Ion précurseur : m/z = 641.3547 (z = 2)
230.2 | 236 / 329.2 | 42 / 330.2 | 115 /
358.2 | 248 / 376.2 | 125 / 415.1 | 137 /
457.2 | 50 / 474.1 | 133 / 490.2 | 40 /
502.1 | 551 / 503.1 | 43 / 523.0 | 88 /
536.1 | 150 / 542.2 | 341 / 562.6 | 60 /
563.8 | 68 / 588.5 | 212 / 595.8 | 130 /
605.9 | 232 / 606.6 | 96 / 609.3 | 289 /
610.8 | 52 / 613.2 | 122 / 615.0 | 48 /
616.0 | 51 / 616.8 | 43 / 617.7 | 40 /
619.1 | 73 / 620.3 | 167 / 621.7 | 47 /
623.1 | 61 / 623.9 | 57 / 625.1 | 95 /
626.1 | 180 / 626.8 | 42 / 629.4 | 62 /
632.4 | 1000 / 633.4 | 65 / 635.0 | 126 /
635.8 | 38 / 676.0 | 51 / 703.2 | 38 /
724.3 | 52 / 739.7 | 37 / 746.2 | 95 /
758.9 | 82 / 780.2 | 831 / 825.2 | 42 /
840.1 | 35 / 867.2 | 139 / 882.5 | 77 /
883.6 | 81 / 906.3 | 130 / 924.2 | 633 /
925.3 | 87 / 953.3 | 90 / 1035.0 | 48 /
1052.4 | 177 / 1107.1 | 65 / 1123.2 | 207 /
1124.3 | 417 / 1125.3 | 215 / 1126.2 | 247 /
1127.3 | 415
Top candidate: (+229.16)-QGSPFC(+57.02)K(+229.16)
Match confidence: probable
Formula: C51[13C]8H94N12[15N]2O15S
Monoisotopic mass: 1280.6953 Da
Error: -0.3 ppm
Share of listed intensity explained: 44%
Ion assignments: 632.4 -> prec-H2O(2+); 780.2 -> y4; 924.2 -> y6; 502.1 -> b3; 358.2 -> b1; 536.1 -> y2; 867.2 -> y5; 415.1 -> b2; 474.1 -> a3; 906.3 -> b6; 376.2 -> y1; 330.2 -> a1; 746.2 -> b5; 925.3 -> y6 isotope; 503.1 -> b3 isotope

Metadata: Organism of origin: Mus musculus. Digestion of the proteins employed trypsin. Fragmentation | CID. Fragment tolerance: 0.5 m/z.